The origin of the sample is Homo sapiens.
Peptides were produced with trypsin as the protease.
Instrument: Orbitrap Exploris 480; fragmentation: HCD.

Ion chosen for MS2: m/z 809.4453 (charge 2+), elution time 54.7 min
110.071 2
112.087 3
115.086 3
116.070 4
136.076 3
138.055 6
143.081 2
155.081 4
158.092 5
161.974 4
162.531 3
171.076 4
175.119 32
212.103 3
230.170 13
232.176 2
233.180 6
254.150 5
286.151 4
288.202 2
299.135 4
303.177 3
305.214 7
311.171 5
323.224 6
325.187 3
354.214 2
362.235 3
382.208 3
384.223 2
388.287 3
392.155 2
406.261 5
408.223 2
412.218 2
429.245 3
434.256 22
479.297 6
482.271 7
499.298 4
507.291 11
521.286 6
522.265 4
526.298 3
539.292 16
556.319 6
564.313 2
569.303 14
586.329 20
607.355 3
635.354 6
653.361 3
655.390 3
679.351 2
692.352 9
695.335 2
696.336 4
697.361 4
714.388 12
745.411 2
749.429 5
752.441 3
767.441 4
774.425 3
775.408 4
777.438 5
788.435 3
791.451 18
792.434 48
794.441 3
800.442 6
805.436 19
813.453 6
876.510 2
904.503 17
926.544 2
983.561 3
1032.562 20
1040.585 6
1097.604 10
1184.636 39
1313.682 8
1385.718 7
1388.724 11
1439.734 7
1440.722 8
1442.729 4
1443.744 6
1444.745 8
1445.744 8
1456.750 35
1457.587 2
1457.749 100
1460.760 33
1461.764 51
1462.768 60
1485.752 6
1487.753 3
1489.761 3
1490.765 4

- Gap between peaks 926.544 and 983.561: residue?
  That is a gap of 57.017, so it matches glycine (G) (residue mass 57.021).

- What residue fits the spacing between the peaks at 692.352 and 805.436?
  For a gap of 113.084, the match is leucine or isoleucine (L/I), with residue mass 113.084.

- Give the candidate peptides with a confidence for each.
  - (tmtpro)-ESGGGLVQPGGSLR | 0.99

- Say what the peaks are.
  1184.636 (y(13)), 175.119 (y(1)), 434.256 (b(1)), 586.329 (y(6)), 1032.562 (b(8)), 805.436 (b(6)), 904.503 (b(7)), 569.303 (y(6)-NH3), 714.388 (y(7)), 1097.604 (y(12)), 692.352 (b(5)), 305.214 (tag ion), 521.286 (b(2)), 800.442 (precursor-H2O²⁺), 813.453 (y(8)), 1040.585 (y(11)), 406.261 (a(1)), 158.092 (y(1)-NH3), 777.438 (a(6)), 299.135 (internal PGGS), 697.361 (y(7)-NH3), 382.208 (internal VQPG), 112.087 (Imm-R-NH3), 983.561 (y(10)), 325.187 (internal VQP), 212.103 (internal PGG), 412.218 (internal PGGSL), 288.202 (y(2)), 876.510 (a(7)), 926.544 (y(9))

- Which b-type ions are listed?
  b1, b2, b5, b6, b7 and b8.

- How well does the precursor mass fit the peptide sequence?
  Referenced to the computed m/z of 809.4476, the error is -2.9 ppm.

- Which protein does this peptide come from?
  Immunoglobulin heavy variable 3-64D (IGHV3-64D, A0A0J9YX35), residues 25 to 38 (shared; other genes: 8).